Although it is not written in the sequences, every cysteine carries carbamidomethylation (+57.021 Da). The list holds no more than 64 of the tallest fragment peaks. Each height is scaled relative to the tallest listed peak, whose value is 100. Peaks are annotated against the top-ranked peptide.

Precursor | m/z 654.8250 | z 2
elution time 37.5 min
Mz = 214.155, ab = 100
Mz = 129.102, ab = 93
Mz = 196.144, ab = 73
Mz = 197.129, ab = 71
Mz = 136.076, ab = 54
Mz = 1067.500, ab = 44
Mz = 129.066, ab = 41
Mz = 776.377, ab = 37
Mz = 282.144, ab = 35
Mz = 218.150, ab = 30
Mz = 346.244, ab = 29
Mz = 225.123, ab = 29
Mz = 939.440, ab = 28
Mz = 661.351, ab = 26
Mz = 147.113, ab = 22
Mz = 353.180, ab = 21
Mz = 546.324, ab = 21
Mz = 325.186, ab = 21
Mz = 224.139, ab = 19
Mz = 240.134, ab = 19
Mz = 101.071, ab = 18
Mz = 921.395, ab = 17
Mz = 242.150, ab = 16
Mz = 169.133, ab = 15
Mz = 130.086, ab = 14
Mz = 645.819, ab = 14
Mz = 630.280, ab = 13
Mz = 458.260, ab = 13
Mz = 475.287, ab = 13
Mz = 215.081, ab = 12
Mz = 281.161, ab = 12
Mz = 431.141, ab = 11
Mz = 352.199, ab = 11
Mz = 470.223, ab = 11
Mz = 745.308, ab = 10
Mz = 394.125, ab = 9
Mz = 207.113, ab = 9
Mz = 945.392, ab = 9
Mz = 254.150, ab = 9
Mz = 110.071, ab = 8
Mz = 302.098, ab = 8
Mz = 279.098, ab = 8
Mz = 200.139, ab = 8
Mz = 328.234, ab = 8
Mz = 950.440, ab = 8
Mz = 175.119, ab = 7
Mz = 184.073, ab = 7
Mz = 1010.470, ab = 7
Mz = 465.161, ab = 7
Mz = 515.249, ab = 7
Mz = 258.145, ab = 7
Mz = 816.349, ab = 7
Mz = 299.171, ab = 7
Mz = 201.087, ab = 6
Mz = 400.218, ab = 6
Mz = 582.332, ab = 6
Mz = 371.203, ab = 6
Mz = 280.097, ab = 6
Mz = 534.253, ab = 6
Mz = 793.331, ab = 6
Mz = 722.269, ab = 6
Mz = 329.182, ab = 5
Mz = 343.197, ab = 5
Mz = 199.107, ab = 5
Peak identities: a2 (214.16); y1-H2O (129.10); immonium Y (136.08); y10 (1067.50); int. GA (129.07); y7 (776.38); b3-NH3 (282.14); y2 (218.15); y3 (346.24); b2-NH3 (225.12); y8 (939.44); y6 (661.35); y1 (147.11); b4-NH3 (353.18); y5 (546.32); b2-H2O (224.14); int. EK-H2O (240.13); a1 (101.07); b2 (242.15); y1-NH3 (130.09); parent-H2O^2+ (645.82); y4-NH3 (458.26); y4 (475.29); b3-H2O (281.16); int. DDAE (431.14); b4-H2O (352.20); y8^2+ (470.22); b7-H2O (745.31); int. YDD (394.13); b9-H2O (945.39); int. DDA (302.10); int. YD (279.10); y2-H2O (200.14); y3-H2O (328.23); y9 (1010.47); int. AYDD (465.16); int. EK (258.15); b8-H2O (816.35); b3 (299.17); int. AE (201.09); int. AEKA (400.22); y10^2+ (534.25); int. AEK (329.18)
Best candidate: QIGAYDDAEKAK [99%]
Precursor error: -0.2 ppm | Intensity explained: 74% | Cleavages seen: 10 of 11 | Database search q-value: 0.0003

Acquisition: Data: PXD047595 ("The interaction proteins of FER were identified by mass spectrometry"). This sample is of Arabidopsis thaliana origin. Conditions of this sample: genotype: FER-GFP transgenic; treatment: FER-GFP pull-down. The proteins underwent trypsin digestion. Fragmentation: HCD; instrument: Q Exactive Plus.